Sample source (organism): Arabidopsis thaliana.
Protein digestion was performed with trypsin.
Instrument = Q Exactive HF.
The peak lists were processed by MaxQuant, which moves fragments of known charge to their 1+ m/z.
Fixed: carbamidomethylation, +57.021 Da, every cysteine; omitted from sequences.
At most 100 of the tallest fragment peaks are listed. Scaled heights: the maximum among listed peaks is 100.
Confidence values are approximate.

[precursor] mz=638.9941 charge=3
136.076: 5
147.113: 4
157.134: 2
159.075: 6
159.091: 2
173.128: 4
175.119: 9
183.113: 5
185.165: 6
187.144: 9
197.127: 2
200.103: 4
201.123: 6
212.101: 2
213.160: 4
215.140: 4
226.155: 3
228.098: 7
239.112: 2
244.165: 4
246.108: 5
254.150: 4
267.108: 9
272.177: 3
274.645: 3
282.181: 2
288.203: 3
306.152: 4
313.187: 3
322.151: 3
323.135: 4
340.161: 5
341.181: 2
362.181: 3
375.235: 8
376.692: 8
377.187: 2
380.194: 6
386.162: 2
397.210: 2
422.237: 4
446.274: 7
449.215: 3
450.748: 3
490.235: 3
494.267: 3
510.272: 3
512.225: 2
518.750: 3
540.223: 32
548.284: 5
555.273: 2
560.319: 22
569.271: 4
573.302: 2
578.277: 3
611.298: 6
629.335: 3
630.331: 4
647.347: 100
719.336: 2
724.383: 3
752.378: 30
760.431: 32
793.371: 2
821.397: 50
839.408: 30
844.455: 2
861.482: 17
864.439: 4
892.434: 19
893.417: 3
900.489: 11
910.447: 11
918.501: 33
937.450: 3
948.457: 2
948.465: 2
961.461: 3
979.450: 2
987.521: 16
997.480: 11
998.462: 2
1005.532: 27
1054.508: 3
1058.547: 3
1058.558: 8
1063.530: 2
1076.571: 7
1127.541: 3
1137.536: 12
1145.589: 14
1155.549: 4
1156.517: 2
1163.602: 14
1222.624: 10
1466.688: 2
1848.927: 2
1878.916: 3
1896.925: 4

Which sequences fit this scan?
#1 HELCVLSASGTISNASLR (confidence 99%)

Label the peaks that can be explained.
- 175.119: y1 +R
- 288.203: y2 +L
- 375.235: y3 +S
- 446.274: y4 +A
- 560.319: y5 +N
- 647.347: y6 +S
- 760.431: y7 +I
- 861.482: y8 +T
- 918.501: y9 +G
- 1005.532: y10 +S
- 1076.571: y11 +A
- 1163.602: y12 +S
- 267.108: b2 +HE
- 380.194: b3 +L
- 540.223: b4 +C
- 752.378: b6 +VL
- 376.692: b6++
- 839.408: b7 +S
- 910.447: b8 +A
- 997.480: b9 +S
- 1054.508: b10 +G
- 1155.549: b11 +T
- 578.277: b11++
- 629.335: y6-H2O
- 844.455: y8-NH3
- 422.237: y8-H2O++
- 900.489: y9-H2O
- 450.748: y9-H2O++
- 987.521: y10-H2O
- 494.267: y10-H2O++
- 1058.558: y11-H2O
- 1145.589: y12-H2O
- 573.302: y12-H2O++
- 362.181: b3-H2O
- 821.397: b7-H2O
- 892.434: b8-H2O
- 490.235: b9-H2O++
- 518.750: b10-H2O++
- 1137.536: b11-H2O
- 569.271: b11-H2O++
- 239.112: a2
- 512.225: a4
- 724.383: a6
- 159.075: internal SA
- 173.128: internal LS-CO
- 183.113: internal LS-H2O
- 185.165: internal VL-CO
- 187.144: internal TI-CO
- 197.127: internal TI-H2O
- 201.123: internal LS
- 213.160: internal VL
- 215.140: internal TI
- 228.098: internal SAS-H2O
- 246.108: internal SAS